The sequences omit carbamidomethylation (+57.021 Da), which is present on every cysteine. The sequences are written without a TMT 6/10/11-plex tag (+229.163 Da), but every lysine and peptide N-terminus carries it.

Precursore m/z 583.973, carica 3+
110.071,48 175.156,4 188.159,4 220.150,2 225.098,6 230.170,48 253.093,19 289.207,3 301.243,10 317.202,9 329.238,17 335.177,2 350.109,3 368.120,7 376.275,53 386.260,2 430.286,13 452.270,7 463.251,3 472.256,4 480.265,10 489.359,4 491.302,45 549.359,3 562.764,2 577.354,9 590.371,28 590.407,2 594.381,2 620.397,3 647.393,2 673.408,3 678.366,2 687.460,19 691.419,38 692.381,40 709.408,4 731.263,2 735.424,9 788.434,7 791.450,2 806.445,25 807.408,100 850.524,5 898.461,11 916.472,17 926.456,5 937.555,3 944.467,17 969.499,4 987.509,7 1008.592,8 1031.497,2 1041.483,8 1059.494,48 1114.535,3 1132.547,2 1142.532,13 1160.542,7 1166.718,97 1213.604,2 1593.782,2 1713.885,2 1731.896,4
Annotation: 376.275: y1 +K; 491.302: y2 +D; 590.371: y3 +V; 691.419: y4 +T; 806.445: y5 +D; 472.256: y6^2+ +H; 329.238: b1 +V; 430.286: b2 +T; 577.354: b3 +F; 692.381: b4 +D; 807.408: b5 +D; 944.467: b6 +H; 1059.494: b7 +D; 1160.542: b8 +T; 673.408: y4-18; 788.434: y5-18; 463.251: y6-18^2+; 926.456: b6-18; 1041.483: b7-18; 1142.532: b8-18; 301.243: a1; 549.359: a3; 916.472: a6; 1031.497: a7; 1132.547: a8; 225.098: int. DH-28; 253.093: int. DH; 368.120: int. DDH; 110.071: imm. H; 230.170: intact tag
Candidate peptides: {"VTFDDHDTVDK": 0.99}
Modified residues: only the fixed ones
Molecular formula: C71[13C]8H122N16[15N]2O26
Intensity explained: 72%
Cleavages seen: 10 of 10
Order not shown by the fragments: none

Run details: Organism(s): Mus musculus. Conditions of this sample: strain: C57BL/6J; genotype: wild type. Protease: trypsin. Spectra from Orbitrap Fusion Lumos.